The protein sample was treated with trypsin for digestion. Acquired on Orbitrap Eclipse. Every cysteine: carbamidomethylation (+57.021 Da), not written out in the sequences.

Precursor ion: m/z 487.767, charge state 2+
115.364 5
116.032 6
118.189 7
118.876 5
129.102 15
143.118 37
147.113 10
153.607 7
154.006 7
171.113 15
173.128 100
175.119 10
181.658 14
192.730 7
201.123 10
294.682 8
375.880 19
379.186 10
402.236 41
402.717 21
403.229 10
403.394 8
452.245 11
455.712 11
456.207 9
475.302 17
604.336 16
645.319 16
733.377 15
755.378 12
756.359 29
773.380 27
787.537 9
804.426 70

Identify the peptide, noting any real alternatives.
AVAEEATKR (confident, 99%)

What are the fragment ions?
| m/z | ion |
|---|---|
| 143.118 | a2+ |
| 171.113 | b2+ |
| 175.119 | y1+ |
| 402.717 | y7++ |
| 452.245 | y8++ |
| 475.302 | y4+ |
| 604.336 | y5+ |
| 733.377 | y6+ |
| 804.426 | y7+ |

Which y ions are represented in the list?
y1, y4, y5, y6, y7 and y8.